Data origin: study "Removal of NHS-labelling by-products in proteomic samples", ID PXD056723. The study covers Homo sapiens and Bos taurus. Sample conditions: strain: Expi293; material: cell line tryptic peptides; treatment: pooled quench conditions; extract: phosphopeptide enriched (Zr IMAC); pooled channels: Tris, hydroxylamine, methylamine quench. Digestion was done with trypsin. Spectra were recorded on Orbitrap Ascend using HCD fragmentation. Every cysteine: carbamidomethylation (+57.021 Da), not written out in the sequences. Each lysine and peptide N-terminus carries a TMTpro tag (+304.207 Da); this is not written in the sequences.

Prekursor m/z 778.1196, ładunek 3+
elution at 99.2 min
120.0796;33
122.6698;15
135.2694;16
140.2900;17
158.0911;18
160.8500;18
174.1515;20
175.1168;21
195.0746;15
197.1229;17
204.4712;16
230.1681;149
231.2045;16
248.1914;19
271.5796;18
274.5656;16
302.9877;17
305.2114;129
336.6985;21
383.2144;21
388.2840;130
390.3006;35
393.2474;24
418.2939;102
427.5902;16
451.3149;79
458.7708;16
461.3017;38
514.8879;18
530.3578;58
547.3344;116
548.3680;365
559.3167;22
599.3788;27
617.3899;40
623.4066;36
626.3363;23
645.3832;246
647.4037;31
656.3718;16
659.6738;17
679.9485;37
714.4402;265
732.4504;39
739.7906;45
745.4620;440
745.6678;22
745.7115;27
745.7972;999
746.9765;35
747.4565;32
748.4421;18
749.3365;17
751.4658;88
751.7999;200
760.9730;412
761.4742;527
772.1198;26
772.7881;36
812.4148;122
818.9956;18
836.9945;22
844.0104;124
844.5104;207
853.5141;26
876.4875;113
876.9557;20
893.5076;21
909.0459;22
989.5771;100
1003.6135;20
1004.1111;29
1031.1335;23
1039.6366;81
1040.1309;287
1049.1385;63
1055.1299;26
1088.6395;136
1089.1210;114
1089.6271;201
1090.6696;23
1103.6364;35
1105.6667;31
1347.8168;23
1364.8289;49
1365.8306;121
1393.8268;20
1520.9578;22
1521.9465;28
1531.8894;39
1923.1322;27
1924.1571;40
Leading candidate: LEVTEIVKPS[Phospho]PK - confident
Monoisotopic mass: 2331.3636 Da
Precursor mass error: -11.4 ppm
Explained intensity: 60%
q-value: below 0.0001
Precursor neutral mass: 2331.337 Da
Peak assignments: intact tag (305.2114), a1 (390.3006), b1 (418.2939), y1 (451.3149), y2-H2O (530.3578), b2 (547.3344), y2 (548.3680), y3-H3PO4 (617.3899), y6-H3PO4++ (623.4066), y7-H3PO4++ (679.9485), y4-H3PO4 (714.4402), precursor-H3PO4+++ (745.4620), precursor-H3PO4+++ M+1 (745.7972), b4 (747.4565), b8++ (760.9730), b8++ M+1 (761.4742), precursor-H2O+++ (772.1198), y4 (812.4148), b10-H3PO4++ (844.0104), b10-H3PO4++ M+1 (844.5104), b5 (876.4875), y10++ (893.5076), y11-H3PO4++ (909.0459), b6 (989.5771), b7 (1088.6395)